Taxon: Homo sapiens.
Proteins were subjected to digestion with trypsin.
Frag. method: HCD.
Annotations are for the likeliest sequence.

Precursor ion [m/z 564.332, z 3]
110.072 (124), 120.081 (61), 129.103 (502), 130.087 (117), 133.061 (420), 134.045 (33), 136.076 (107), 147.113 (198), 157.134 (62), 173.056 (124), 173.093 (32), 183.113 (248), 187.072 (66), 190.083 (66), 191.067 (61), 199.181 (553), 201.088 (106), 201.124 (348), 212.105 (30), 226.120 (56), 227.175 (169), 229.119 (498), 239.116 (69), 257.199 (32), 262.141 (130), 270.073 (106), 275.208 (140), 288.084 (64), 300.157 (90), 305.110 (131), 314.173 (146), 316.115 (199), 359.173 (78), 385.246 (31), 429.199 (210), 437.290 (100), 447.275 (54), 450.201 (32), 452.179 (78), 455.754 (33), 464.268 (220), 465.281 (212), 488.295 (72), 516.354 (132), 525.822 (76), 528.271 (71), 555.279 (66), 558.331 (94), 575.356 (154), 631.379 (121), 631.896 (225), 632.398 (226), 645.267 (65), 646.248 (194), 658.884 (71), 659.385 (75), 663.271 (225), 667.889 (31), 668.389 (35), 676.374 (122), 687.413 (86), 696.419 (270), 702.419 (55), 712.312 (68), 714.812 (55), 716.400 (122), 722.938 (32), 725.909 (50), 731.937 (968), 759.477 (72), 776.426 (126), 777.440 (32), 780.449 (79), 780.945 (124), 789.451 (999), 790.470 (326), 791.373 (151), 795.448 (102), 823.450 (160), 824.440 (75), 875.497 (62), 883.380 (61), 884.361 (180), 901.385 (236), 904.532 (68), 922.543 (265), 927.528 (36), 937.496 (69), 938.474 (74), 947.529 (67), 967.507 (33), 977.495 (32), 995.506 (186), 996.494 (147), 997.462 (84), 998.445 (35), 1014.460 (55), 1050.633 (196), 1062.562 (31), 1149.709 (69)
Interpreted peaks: y1 (147.113), y2 (275.208), y4 (516.354), y5 (631.379), y6 (759.477), y7 (922.543), y8 (1050.633), y8++ (525.822), y9 (1149.709), y9++ (575.356), y10++ (631.896), y11++ (696.419), y12++ (731.937), y12+++ (488.295), y13++ (789.451), b2 (229.119), b3 (300.157), b4 (429.199), y1-H2O (129.103), y1-NH3 (130.087), y2-H2O (257.199), y7-H2O (904.532), y11-H2O++ (687.413), y12-H2O++ (722.938), y13-H2O++ (780.449), y13-NH3++ (780.945), a2 (201.124), prec-H2O+++ (558.331), int. AE-CO (173.093), int. DA (187.072), int. AE (201.088), int. AEL (314.173), int. DAE (316.115), imm(Y) (136.076), y10++ isotope (632.398)
Sequence: LDAELVKYKDQIKK [near certain, 99%]
Modifications: none
Calculated mass: 1689.9665 Da
Bond coverage: 12 of 13
Organism: Homo sapiens
Observed mass: 1689.974 Da
Residues whose order the peaks leave open: Q11-I12